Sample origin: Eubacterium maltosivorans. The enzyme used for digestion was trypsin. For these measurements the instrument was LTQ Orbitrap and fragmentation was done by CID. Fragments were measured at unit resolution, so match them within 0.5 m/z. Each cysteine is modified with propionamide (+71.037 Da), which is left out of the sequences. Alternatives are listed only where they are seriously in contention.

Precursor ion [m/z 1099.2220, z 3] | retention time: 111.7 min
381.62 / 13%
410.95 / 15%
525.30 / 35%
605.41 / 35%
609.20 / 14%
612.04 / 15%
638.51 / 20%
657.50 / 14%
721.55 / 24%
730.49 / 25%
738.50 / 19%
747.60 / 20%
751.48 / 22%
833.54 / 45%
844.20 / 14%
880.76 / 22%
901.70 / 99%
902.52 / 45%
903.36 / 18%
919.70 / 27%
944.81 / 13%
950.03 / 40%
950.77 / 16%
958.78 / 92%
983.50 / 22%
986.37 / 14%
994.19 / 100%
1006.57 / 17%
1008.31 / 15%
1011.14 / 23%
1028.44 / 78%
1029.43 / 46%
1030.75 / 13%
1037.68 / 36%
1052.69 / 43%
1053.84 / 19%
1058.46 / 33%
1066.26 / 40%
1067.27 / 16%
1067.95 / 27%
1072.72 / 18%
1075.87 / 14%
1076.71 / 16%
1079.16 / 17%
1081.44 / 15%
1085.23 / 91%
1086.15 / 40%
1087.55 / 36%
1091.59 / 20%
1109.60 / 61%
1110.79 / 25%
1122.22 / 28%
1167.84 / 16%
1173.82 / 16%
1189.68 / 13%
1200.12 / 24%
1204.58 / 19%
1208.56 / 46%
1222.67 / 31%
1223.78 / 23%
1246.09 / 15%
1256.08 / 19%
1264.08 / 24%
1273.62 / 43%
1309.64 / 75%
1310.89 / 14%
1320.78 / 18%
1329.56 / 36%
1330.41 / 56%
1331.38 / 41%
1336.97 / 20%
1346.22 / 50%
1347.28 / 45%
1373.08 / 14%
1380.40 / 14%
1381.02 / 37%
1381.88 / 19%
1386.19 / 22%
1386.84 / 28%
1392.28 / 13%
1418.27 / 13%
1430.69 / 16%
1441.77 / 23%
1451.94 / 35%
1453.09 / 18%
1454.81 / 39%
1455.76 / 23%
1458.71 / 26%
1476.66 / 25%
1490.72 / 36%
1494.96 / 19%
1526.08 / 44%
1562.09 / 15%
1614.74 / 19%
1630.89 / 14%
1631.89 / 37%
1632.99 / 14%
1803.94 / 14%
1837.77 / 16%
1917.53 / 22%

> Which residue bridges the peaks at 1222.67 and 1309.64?
The observed gap, 86.97, agrees with the residue mass of serine (S), 87.03.

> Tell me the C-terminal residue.
Residue: arginine (R).

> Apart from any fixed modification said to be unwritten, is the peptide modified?
Negative.

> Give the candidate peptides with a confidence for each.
{"RVHPDNTVFTYQGDGDLASIGTAEIIHAAAR": "99%"}

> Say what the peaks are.
410.95: b7 2+, 525.30: y5, 605.41: b5, 612.04: y12 2+, 638.51: y6, 747.60: y15 2+, 751.48: y7, 833.54: y17 2+, 901.70: b16 2+, 919.70: y19 2+, 958.78: b17 2+, 983.50: y20 2+, 994.19: b18 2+, 1037.68: b19 2+, 1052.69: y10, 1053.84: y10 isotope, 1066.26: b9, 1067.27: b9 isotope, 1085.23: b20-H2O 2+, 1091.59: y11-H2O, 1109.60: y11, 1110.79: y11 isotope, 1204.58: y12-H2O, 1208.56: b23 2+, 1222.67: y12, 1223.78: y12 isotope, 1264.08: b24-H2O 2+, 1309.64: y13, 1320.78: b25-H2O 2+, 1329.56: b25 2+, 1330.41: b11, 1331.38: b11 isotope, 1346.22: y26 2+, 1381.02: y14, 1381.88: y14 isotope, 1386.19: b26 2+, 1430.69: a12, 1451.94: y28 2+, 1454.81: b27 2+, 1458.71: b12, 1490.72: b28 2+, 1526.08: b29 2+, 1630.89: b14, 1837.77: y19

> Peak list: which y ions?
y5, y6, y7, y10, y11, y12, y13, y14, y15, y17, y19, y20, y26 and y28.

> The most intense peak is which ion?
m/z 994.19 is due to b18 2+, that is, the first 18 residues (RVHPDNTVFTYQGDGDLA), charge 2+.

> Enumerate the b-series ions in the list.
b5, b7, b9, b11, b12, b14, b16, b17, b18, b19, b23, b25, b26, b27, b28 and b29.